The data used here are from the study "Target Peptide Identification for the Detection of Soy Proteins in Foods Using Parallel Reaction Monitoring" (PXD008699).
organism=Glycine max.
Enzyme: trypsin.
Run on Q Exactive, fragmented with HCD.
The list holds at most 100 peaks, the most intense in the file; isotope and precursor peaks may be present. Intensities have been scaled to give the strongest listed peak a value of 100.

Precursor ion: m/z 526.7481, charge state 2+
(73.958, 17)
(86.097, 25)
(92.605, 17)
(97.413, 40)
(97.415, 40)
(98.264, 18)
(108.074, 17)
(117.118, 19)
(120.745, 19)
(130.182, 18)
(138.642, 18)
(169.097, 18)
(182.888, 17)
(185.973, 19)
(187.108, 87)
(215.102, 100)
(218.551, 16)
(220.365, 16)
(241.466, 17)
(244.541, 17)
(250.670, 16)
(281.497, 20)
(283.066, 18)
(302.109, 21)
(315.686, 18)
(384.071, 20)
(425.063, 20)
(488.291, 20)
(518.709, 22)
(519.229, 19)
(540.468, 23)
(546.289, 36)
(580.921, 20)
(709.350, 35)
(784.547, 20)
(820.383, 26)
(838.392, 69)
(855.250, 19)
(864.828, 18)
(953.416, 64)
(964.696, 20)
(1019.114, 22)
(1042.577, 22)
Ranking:
#1 VDEYGNVEK: confident
PTMs: none
Precursor mass error: -0.5 ppm
Matched intensity: 37%
Backbone bonds with an ion: 4 of 8
Order taken from the database: G5-K9
Fragment ions:
- y5+, 546.289
- y6+, 709.350
- y7+, 838.392
- y8+, 953.416
- b2+, 215.102
- y7-H2O+, 820.383
- a2+, 187.108